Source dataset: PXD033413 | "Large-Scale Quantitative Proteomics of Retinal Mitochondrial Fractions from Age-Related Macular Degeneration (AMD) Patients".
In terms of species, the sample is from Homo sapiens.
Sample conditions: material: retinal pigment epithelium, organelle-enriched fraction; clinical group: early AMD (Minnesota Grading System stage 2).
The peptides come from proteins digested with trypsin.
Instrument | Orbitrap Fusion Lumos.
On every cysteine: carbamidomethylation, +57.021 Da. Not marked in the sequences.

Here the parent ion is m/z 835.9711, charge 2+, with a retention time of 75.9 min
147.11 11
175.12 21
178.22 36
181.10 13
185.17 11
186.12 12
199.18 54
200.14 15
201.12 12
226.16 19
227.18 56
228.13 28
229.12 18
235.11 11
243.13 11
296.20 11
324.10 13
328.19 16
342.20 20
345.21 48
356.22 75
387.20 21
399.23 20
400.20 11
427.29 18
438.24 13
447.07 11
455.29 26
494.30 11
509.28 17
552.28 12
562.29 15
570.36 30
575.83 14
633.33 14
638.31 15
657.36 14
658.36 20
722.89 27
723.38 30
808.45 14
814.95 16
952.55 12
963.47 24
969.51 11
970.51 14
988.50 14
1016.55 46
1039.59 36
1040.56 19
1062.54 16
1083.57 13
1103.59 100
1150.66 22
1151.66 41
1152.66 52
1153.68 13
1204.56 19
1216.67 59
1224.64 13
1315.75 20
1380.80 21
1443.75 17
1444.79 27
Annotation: 147.11 y(1) +K | 345.21 y(3) +PT | 570.36 y(5) +PK | 1016.55 y(9) | 1103.59 y(10) +S | 552.28 y(10)²⁺ | 1216.67 y(11) +L | 1315.75 y(12) +V | 658.36 y(12)²⁺ | 1444.79 y(13) +E | 722.89 y(13)²⁺ | 227.18 b(2) +LL | 356.22 b(3) +E | 455.29 b(4) +V | 988.50 b(9) | 328.19 y(3)-NH3 | 952.55 y(9)-CH4SO | 1152.66 y(11)-CH4SO | 1083.57 b(10)-H2O | 199.18 a(2) | 427.29 a(4) | 201.12 LS internal | 226.16 PK internal | 229.12 EV internal | 243.13 LE internal | 342.20 LEV internal | 723.38 y(13)²⁺ iso1
Leading candidate: LLEVLSGEM(+15.99)LPKPTK (confidence 99%)
Mods: oxidation on M9
Elemental formula: C75H131N17O23S
Calculated monoisotopic mass: 1669.9324 Da
Bonds covered: 9 of 14
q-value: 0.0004
From protein: Spectrin beta chain, erythrocytic (SPTB, P11277)
Taxon: Homo sapiens
Neutral mass: 1669.928 Da
Order not fixed by the main ion series: G7-M9, P11-K12, P13-T14